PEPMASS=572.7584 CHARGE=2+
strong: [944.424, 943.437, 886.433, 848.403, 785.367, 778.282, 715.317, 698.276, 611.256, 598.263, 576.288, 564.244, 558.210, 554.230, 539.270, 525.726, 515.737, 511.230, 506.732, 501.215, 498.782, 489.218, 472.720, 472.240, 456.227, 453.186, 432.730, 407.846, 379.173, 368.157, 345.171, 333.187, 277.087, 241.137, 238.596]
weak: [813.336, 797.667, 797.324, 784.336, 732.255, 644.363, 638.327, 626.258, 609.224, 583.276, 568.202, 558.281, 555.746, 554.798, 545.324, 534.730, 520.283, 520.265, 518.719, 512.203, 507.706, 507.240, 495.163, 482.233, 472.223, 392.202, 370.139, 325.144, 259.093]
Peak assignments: 333.187 -> y2 | 785.367 -> y5 | 886.433 -> y6 | 943.437 -> y7 | 472.223 -> y7++ | 515.737 -> y8++ | 626.258 -> b6 | 506.732 -> y8-H2O++ | 609.224 -> b6-NH3 | 564.244 -> p-NH3++ | 368.157 -> internal-TEH | 453.186 -> internal-EHW | 554.230 -> internal-TEHW | 472.720 -> y7++ isotope
Interpretation: NSGTEHWWK
Estimated confidence: 99%
Modifications: none | Explained intensity: 27% | Source protein: Importin-9 (IPO9, Q96P70) | Position in protein: 437-445 | Taxon: Homo sapiens | Residues whose order the peaks leave open: E5-H6, W8-K9

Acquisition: The biological source of the sample is Homo sapiens. Sample conditions: strain: FreeStyle 293-F; material: cells; treatment: glucagon (1-29); dose: 1 µM; time: 10 min. The peptides come from proteins digested with trypsin.